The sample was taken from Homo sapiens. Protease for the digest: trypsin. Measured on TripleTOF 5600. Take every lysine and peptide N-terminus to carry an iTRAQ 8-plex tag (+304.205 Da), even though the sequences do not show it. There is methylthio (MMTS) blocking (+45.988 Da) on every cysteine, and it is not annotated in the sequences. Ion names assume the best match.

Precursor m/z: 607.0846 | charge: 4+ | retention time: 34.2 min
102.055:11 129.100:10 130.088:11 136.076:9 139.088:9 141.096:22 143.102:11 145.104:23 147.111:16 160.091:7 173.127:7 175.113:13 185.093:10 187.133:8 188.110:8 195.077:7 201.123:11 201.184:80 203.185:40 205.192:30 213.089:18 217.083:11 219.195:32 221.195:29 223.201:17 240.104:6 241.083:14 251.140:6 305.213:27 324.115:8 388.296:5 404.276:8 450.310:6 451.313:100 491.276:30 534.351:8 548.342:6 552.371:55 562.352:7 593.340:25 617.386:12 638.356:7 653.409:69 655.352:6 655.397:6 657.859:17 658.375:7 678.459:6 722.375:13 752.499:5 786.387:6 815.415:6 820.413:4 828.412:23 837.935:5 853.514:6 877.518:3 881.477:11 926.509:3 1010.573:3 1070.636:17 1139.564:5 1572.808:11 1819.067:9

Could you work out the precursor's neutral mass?
Computed: 2424.309 Da. Method: (m/z − 1.00728) × 4.

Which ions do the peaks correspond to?
y1+ +K 451.313; y2+ +T 552.371; y3+ +T 653.409; y5+ +TV 853.514; b2+ +GE 491.276; b3+ +F 638.356; b4+ +K 1070.636; b5++ +D 593.340; b6++ +E 657.859; b7++ +E 722.375; b8+ +E 1572.808; y2-H2O+ 534.351; b9-H2O++ 828.412; E immonium 102.055; intact tag 305.213

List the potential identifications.
* GEFKDEEETVTTK - firm